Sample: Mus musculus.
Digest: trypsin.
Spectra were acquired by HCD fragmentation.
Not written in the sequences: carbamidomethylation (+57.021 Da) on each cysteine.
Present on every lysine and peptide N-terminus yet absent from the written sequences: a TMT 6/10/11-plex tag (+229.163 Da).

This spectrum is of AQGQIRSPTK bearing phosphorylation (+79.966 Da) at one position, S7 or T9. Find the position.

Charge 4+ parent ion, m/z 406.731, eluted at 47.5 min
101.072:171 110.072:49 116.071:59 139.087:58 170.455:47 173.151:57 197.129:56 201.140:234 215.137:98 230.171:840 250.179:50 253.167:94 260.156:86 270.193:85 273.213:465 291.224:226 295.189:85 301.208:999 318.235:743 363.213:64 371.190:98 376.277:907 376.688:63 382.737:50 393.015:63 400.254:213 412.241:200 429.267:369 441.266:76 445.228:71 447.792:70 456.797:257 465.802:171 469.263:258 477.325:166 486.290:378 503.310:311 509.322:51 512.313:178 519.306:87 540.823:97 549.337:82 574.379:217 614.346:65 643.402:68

The residue carrying it is S7: AQGQIRS(ph)PTK. Take y2+ at 477.325 and y3+ at 574.379: this evidence fits S7 and not T9.

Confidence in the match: firm, 99%
Marked peaks: 101.072 (imm(Q)) | 230.171 (whole tag) | 270.193 (IR internal) | 273.213 (a1+) | 301.208 (b1+) | 371.190 (y4++) | 376.277 (y1+) | 400.254 (y5-H3PO4++) | 412.241 (b2-NH3+) | 429.267 (b2+) | 456.797 (y6-H3PO4++) | 469.263 (b3-NH3+) | 477.325 (y2+) | 486.290 (b3+) | 549.337 (y8-H3PO4++) | 574.379 (y3+) | 614.346 (b4+) | 643.402 (y4-H3PO4+)